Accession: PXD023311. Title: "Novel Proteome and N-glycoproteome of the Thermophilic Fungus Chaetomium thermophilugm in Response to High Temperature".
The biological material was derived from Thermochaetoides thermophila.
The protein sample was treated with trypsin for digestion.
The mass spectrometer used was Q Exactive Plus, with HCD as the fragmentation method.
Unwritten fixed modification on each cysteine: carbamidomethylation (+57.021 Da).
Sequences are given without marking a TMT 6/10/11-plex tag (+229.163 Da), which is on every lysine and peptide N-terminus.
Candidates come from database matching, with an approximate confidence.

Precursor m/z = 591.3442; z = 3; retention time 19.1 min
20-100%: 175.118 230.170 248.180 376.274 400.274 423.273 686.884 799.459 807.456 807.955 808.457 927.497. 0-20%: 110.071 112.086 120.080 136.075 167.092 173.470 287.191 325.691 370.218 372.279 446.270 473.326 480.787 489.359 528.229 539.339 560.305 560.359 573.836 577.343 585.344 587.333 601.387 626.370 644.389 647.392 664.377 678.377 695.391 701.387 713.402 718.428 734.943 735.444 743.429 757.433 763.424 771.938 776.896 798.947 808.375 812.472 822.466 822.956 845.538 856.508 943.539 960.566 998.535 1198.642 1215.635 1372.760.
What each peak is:
  175.118 y(1) +R
  845.538 y(5)
  423.273 y(5)++
  960.566 y(6) +D
  480.787 y(6)++
  573.836 y(8)++ +SV
  1372.760 y(10) +PE
  686.884 y(10)++
  743.429 y(11)++ +I
  287.191 b(1) +G
  400.274 b(2) +I
  626.370 b(4) +PE
  713.402 b(5) +S
  812.472 b(6) +V
  927.497 b(7) +D
  998.535 b(8) +A
  734.943 b(10)++ +IK
  799.459 b(11)++ +E
  644.389 y(3)-NH3
  943.539 y(6)-NH3
  678.377 y(10)-NH3++
  695.391 b(5)-H2O
  372.279 a(2)
  585.344 prec-H2O+++
  528.229 PESVD internal
  112.086 R-NH3 immonium
  230.170 cleaved tag
  735.444 b(10)++ isotope
Candidates:
  GIPESVDAIKER 90%
Modifications: only the fixed ones | Chemical formula: C72[13C]8H136N18[15N]2O24 | Monoisotopic mass: 1771.0245 Da | Share of listed intensity explained: 52% | Organism: Chaetomium thermophilum | Neutral mass: 1771.011 Da